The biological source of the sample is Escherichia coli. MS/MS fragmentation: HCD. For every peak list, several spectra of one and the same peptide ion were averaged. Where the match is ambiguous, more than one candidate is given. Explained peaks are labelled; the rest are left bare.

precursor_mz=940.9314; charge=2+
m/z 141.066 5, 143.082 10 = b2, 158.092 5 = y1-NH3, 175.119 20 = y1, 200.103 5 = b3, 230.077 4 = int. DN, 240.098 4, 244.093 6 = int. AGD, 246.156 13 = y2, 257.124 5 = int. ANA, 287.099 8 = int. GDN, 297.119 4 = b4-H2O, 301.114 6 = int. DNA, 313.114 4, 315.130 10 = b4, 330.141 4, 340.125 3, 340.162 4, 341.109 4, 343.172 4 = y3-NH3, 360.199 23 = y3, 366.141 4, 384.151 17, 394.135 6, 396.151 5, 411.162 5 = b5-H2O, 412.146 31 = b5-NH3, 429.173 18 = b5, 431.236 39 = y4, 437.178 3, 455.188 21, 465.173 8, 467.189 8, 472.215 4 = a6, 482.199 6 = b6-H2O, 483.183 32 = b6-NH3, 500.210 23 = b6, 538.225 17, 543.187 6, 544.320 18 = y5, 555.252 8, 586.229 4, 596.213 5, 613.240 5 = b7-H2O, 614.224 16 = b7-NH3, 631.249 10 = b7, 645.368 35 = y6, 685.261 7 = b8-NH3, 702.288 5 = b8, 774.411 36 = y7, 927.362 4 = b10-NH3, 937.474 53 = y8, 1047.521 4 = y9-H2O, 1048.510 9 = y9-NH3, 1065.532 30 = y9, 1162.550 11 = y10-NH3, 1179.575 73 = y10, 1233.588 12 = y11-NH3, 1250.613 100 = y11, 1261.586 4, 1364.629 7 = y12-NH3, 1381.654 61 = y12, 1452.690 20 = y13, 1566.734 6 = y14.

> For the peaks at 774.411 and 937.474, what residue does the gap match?
The separation is 163.063, consistent with tyrosine (Y) at residue mass 163.063.

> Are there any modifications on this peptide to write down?
Nope.

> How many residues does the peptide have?
Its length is 18 residues.

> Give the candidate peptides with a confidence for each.
AAGDNAMANQYETLANAR
Est. probability: 99%

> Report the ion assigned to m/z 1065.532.
The peak at m/z 1065.532 is assigned to y9, which represents the last 9 residues (QYETLANAR), charge 1+.

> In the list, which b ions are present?
b2, b3, b4, b5, b6, b7 and b8.

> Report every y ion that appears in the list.
y1, y2, y3, y4, y5, y6, y7, y8, y9, y10, y11, y12, y13 and y14.